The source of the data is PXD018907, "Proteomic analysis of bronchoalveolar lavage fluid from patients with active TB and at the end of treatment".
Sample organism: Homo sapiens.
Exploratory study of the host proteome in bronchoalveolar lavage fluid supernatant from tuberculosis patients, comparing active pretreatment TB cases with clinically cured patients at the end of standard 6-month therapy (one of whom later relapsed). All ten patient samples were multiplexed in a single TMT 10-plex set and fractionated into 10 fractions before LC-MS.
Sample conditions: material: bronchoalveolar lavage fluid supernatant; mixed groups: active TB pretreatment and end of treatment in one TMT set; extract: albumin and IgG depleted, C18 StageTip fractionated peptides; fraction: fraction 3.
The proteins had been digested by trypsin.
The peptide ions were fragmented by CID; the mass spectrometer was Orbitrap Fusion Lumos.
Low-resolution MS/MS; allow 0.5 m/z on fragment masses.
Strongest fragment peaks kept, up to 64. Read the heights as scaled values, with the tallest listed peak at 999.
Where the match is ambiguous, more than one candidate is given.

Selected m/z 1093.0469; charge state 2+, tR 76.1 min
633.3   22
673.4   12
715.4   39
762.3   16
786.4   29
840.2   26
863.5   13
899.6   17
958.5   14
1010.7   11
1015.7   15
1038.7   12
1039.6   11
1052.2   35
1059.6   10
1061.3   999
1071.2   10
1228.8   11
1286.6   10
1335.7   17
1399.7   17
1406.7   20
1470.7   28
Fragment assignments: 715.4 (y7); 786.4 (y8 +A); 633.3 (b4); 762.3 (b5 +Q[Deamidated]); 1286.6 (b9); 1399.7 (b10 +L); 1470.7 (b11 +A); 1406.7 (y13-NH3)
Possible peptides: {"[TMT6plex]-GC[Carbamidomethyl]GEQ[Deamidated]TM[Oxidation]IYLAPTLAASR": "probable, 90%"}
Calculated monoisotopic mass: 2184.0758 Da; Error: +1.6 ppm; Order taken from the database: G1-E4, T6-Y9, P12-R18